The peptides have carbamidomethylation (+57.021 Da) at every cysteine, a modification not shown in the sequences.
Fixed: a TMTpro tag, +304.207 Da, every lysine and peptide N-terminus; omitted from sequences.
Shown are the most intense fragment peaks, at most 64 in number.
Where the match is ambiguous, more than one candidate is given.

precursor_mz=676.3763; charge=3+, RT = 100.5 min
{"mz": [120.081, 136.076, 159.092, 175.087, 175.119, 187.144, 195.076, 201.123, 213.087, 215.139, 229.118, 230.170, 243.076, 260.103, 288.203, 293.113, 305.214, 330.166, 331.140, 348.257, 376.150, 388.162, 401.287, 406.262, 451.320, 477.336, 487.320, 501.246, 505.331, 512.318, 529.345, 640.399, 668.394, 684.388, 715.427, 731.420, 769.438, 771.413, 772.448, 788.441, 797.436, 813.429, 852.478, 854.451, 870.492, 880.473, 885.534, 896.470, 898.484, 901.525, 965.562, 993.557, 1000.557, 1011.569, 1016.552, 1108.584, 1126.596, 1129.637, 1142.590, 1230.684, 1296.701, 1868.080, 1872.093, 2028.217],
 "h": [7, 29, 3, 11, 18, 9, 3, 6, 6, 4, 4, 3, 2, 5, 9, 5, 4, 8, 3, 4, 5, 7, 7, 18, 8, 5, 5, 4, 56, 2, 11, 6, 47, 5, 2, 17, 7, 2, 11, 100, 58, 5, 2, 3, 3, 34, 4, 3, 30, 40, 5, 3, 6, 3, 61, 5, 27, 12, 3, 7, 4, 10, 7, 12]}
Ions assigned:
ion	m/z
Y immonium	136.076
W immonium	159.092
y1	175.119
int(TL-CO)	187.144
int(LD-CO)	201.123
int(TL)	215.139
int(LD)	229.118
int(GW(ox))	260.103
y2	288.203
int(YE)	293.113
intact tag	305.214
int(TLD)	330.166
int(W(ox)Q)	331.140
int(GW(ox)Q)	388.162
y3	401.287
b1	406.262
a2	477.336
b2-H2O	487.320
int(IGW(ox)Q)	501.246
b2	505.331
y4-NH3	512.318
y4	529.345
a3	640.399
b3	668.394
y5	731.420
a4	769.438
y6-NH3	771.413
y6	788.441
b4	797.436
a5	870.492
b5-H2O	880.473
b5	898.484
y7	901.525
b6-H2O	993.557
b6	1011.569
y8	1016.552
b7-H2O	1108.584
b7	1126.596
y9	1129.637
y10	1230.684
b9	1296.701
Suggested sequence: TVYETLDIGW(ox)QLLR, highly likely, 90%
Modified residues: oxidation on W10
Intensity explained: 85%
Bond coverage: 13 of 13
Protein match: V-type proton ATPase subunit B, brain isoform (Atp6v1b2, P62815)
Protein positions: 472-485
Taxon: Rattus norvegicus
Precursor neutral mass: 2026.107 Da

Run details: Taxon: Rattus norvegicus. Conditions of this sample: material: hippocampus; time: aged (70 weeks old at start); tmt mix: ethanol gavage and water gavage rats; fraction: 11. The digesting enzyme was trypsin. What were the spectra measured on? Q Exactive HF.